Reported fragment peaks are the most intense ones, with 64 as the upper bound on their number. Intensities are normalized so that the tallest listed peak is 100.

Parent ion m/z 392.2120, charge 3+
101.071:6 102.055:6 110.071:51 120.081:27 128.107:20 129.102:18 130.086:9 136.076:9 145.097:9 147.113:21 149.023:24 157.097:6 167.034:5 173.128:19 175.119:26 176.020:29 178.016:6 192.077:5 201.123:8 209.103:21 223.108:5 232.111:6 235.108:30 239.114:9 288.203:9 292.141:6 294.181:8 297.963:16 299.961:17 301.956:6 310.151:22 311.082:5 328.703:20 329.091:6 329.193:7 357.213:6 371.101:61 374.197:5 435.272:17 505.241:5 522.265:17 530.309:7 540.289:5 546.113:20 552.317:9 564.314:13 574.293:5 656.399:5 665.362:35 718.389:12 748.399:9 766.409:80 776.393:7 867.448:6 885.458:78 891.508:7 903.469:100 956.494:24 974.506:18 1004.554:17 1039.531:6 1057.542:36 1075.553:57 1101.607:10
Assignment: VTAHTTEFIR
How sure: high
Close rivals: n/a
Molecular formula: C52H83N15O16
Calculated mass: 1173.6142 Da
Bonds covered: 9 of 9
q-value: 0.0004
Order not shown by the fragments: none
Explained peaks: E immonium (102.06), H immonium (110.07), F immonium (120.08), a2 (173.13), y1 (175.12), b2 (201.12), int AH (209.10), int HT (239.11), y2 (288.20), int TAH-18 (292.14), int TAH (310.15), y3 (435.27), y4 (564.31), y5 (665.36), y6-18 (748.40), y6 (766.41), y7-18 (885.46), y7 (903.47), y8-18 (956.49), y8 (974.51), y9-18 (1057.54), y9 (1075.55)

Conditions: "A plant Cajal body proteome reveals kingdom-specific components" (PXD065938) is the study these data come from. The sample was taken from Nicotiana benthamiana. Experimental condition: material: leaf nuclear fractions and isolated Cajal bodies; extract: fluorescence-activated sorted nuclei and particles, crosslink reversed; method: label-free, Orbitrap Exploris 480, top20 HCD; pooled peak list. enzyme=trypsin. Note that fragments of known charge are reported as if singly charged.